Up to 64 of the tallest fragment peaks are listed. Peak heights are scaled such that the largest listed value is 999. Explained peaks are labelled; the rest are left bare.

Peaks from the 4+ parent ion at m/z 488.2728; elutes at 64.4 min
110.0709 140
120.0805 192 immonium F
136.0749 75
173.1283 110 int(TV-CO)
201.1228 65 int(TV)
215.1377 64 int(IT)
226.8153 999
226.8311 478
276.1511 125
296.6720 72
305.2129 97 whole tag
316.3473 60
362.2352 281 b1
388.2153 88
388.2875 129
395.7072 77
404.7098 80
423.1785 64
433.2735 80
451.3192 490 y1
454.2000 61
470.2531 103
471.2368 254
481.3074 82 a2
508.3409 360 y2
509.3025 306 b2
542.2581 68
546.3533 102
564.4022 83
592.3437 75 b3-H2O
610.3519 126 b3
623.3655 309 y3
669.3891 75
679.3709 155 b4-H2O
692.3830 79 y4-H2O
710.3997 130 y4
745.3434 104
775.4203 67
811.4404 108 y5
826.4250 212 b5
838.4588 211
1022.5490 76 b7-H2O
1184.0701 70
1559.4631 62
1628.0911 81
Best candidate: (tmtpro)-GFTSEITVTSN(deam)GK(tmtpro)
P(correct): 99%
Also possible: -
Error: +0.9 ppm
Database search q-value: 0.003
Measured neutral mass: 1949.062 Da
Order not shown by the fragments: S4-E5, I6-V8

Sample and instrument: Proteins were proteolysed with trypsin. The peptides were measured on Orbitrap Fusion Lumos.